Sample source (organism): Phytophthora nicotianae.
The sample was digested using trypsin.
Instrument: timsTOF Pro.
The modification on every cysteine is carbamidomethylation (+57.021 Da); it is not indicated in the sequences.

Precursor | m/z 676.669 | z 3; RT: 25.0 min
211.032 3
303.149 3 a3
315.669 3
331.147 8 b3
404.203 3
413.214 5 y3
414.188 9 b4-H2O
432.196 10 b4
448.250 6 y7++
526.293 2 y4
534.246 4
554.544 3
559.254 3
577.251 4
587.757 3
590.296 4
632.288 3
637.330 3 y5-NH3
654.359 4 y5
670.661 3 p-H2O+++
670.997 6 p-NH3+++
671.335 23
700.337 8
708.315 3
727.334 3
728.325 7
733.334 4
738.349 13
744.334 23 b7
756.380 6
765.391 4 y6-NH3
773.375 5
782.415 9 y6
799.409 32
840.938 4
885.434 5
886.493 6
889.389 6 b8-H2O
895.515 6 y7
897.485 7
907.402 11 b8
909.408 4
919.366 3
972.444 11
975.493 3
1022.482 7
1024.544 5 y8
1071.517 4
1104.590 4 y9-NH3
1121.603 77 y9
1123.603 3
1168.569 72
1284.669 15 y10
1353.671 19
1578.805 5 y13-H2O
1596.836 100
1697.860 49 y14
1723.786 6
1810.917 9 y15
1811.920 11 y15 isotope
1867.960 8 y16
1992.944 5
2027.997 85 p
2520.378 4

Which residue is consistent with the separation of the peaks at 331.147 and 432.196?
gap=101.049; residue=threonine (T); residue mass=101.048

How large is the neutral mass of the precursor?
Result 2026.985 Da; calc: (m/z − 1.00728) × 3.

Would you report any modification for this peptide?
No.

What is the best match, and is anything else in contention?
CGLTPTNYPELQQLHEK
How sure: 99%

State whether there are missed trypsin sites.
No site was missed.

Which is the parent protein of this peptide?
Glutathione peroxidase (L917_00117, W2M4D6), residues 373 to 389; number of other genes with the same peptide: 3.